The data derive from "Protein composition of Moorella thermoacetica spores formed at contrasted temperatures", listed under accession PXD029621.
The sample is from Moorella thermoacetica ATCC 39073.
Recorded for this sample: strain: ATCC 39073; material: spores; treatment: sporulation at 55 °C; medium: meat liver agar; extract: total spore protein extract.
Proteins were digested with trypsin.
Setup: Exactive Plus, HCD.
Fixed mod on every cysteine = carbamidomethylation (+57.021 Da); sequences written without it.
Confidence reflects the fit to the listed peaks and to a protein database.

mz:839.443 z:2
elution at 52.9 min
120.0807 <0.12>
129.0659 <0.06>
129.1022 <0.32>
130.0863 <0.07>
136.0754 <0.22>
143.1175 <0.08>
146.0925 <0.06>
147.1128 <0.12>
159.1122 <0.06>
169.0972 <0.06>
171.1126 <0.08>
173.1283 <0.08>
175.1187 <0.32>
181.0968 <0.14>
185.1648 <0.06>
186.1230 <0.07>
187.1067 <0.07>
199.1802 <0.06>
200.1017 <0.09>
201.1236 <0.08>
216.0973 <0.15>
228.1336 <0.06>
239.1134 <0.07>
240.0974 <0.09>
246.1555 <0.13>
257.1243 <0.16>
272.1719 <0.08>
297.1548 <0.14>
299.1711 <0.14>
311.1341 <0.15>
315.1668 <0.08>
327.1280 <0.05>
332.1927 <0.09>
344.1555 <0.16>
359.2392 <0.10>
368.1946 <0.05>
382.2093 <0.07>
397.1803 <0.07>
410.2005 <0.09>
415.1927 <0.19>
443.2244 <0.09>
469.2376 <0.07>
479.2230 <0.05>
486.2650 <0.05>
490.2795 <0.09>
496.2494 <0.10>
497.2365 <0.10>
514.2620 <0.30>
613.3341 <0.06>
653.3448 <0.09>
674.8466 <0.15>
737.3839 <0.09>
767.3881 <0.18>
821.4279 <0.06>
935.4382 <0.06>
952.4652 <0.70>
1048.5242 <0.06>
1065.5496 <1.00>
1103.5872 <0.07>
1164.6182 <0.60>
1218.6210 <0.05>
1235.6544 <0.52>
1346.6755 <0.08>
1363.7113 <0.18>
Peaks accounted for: 175.1187 (y1 +R) | 246.1555 (y2 +A) | 359.2392 (y3 +L) | 490.2795 (y4 +M) | 653.3448 (y5 +Y) | 767.3881 (y6 +N) | 952.4652 (y8 +NA) | 1065.5496 (y9 +L) | 1164.6182 (y10 +V) | 1235.6544 (y11 +A) | 1363.7113 (y12 +Q) | 187.1067 (b2 +VS) | 315.1668 (b3 +Q) | 443.2244 (b4 +Q) | 514.2620 (b5 +A) | 613.3341 (b6 +V) | 935.4382 (y8-NH3) | 1048.5242 (y9-NH3) | 1218.6210 (y11-NH3) | 1346.6755 (y12-NH3) | 169.0972 (b2-H2O) | 297.1548 (b3-H2O) | 496.2494 (b5-H2O) | 497.2365 (b5-NH3) | 159.1122 (a2) | 486.2650 (a5) | 143.1175 (int AV-CO) | 171.1126 (int AV) | 200.1017 (int QA) | 216.0973 (int SQ) | 228.1336 (int LN) | 257.1243 (int QQ) | 299.1711 (int QAV) | 344.1555 (int SQQ) | 415.1927 (int SQQA) | 136.0754 (immonium Y)
Plausible peptides:
#1 VSQQAVLNANYMLAR [confident]
Share of listed intensity explained: 72%
Bond coverage: 12 of 14
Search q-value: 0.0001
Protein match: Probable glycine dehydrogenase (decarboxylating) subunit 2 (gcvPB, Q2RH49)
Position in protein: 350-364
Neutral mass: 1676.871 Da
Residues whose order the peaks leave open: V1-S2, N8-A9